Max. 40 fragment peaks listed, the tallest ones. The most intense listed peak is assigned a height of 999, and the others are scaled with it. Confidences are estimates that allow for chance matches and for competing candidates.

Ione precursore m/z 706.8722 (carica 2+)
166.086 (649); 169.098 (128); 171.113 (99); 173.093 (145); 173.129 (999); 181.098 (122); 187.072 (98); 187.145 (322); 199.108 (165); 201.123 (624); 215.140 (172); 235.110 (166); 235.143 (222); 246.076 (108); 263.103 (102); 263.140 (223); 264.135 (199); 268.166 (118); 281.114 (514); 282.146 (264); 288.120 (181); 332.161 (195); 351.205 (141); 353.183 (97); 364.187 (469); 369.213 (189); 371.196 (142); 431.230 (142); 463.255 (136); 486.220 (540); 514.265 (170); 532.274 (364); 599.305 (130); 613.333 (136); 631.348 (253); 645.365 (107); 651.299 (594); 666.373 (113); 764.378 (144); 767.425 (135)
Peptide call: TVYVSVLPTTADF, 99%
Formula: C66H101N13O21 | Monoisotopic mass: 1411.7235 Da | Explained intensity: 69% | Source protein: Isoleucine--tRNA ligase, cytoplasmic (IARS1, P41252) | Order taken from the database: T1-V2, S5-V6, P8-A11
Fragment matches:
173.129  a2
166.086  y1
201.123  b2
651.299  y6
486.220  int. PTTAD
281.114  y2
364.187  b3
532.274  b5-H2O
631.348  b6-H2O
263.140  int. VY
235.143  int. VY-CO
288.120  int. TAD
199.108  int. PT
173.093  int. TA
764.378  y7
371.196  int. PTTA
463.255  b4
181.098  int. PT-H2O
263.103  y2-H2O
171.113  int. PT-CO
187.072  int. AD

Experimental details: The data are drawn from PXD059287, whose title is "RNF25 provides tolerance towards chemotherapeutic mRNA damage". Taxonomy: Homo sapiens. Experimental condition: strain: HAP1; material: cells; dose: 5 µM; time: 4 hours; extract: diGly (ubiquitin remnant) peptide enrichment. Enzymatic digestion was performed using trypsin. The spectra come from Q Exactive Plus, and fragmentation was by HCD.